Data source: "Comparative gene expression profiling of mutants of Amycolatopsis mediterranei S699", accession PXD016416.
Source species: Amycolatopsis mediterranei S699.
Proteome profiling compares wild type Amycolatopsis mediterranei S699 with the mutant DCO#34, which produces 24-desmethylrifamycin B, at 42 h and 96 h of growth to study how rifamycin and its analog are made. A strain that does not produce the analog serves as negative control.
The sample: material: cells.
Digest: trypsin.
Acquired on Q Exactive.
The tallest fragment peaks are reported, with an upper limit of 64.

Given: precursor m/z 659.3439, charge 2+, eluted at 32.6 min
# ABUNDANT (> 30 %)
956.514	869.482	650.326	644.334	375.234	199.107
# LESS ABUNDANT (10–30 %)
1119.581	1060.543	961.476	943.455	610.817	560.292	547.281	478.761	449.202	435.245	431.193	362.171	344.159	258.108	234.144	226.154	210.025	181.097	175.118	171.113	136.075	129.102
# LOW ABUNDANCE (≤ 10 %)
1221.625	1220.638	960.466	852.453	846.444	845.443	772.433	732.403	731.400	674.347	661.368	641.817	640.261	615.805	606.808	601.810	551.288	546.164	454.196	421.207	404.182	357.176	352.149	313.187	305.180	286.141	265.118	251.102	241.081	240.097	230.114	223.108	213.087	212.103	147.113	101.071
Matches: {"PTYSPKPGDVTR": "almost certain"}
Chemical formula: C58H92N16O19 | Monoisotopic mass: 1316.6725 Da | Error: +0.6 ppm | Bonds covered: 9 of 11 | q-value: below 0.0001 | From protein: Large ribosomal subunit protein uL13 (rplM, A0A9R0NRE3) | Protein positions: 2-13 | Neutral mass: 1316.673 Da
Peak annotations:
immonium Y	136.075
a2	171.113
y1	175.118
b2-H2O	181.097
b2	199.107
int YS-CO	223.108
int PK	226.154
int YS	251.102
int TY	265.118
int SPK	313.187
b3-H2O	344.159
int TYS	352.149
b3	362.171
y3	375.234
a4	421.207
b4-H2O	431.193
y8++	435.245
b4	449.202
y9++	478.761
y5	547.281
y10-H2O++	551.288
y10++	560.292
y11-H2O++	601.810
y11++	610.817
y6	644.334
b6	674.347
y7	772.433
y8-NH3	852.453
y8	869.482
b9	943.455
y9	956.514
y10	1119.581
Probably mixed in: QEVDNALNQASK, charge 2, m/z 658.83; its peaks: y1 147.113, y2 234.144, b2 258.108, y3 305.180, b3 357.176, y7 731.400, y8 845.443, y9 960.466